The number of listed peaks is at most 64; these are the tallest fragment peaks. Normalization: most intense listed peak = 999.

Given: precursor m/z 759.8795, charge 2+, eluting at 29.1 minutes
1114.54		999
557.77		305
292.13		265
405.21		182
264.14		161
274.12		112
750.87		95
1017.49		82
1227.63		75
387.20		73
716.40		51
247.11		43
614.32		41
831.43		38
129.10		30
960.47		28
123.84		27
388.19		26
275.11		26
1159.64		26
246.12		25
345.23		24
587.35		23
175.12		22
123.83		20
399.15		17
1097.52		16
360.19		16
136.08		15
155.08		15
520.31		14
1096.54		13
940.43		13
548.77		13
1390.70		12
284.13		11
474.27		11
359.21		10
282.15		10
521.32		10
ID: QYIPGEDELEAVR
Certainty: 0.99
Mods: none
Formula: C66H103N17O24
Theoretical neutral mass: 1517.7362 Da
Error: +5.4 ppm
From protein: Flavorubredoxin (SAMN02745219_01640, A0A1M6G5M6)
Location: 368-380
Peptide ends: one end was not made by the enzyme
Residues whose order the peaks leave open: A11-V12
Peaks accounted for:
mz,ion
175.12,y1
345.23,y3
474.27,y4
587.35,y5
716.40,y6
831.43,y7
960.47,y8
1017.49,y9
1114.54,y10
557.77,y10++
1227.63,y11
614.32,y11++
1390.70,y12
292.13,b2
405.21,b3
1096.54,y10-H2O
1097.52,y10-NH3
548.77,y10-H2O++
274.12,b2-H2O
387.20,b3-H2O
388.19,b3-NH3
264.14,a2
750.87,p-H2O++
155.08,internal-PG
399.15,internal-PGED
136.08,immonium Y

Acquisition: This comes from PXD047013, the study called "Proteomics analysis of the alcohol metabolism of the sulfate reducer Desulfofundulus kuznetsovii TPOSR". The origin of the sample is Desulfofundulus sp. TPOSR. Experimental condition: strain: TPOSR (DSM 110707); genome: GCF_011393055.1; material: cells; treatment: lactate (20 mM) as electron donor; time: mid-exponential phase. The proteins underwent trypsin digestion. The fragmentation method was HCD, and the measurements were made on Orbitrap Exploris 480.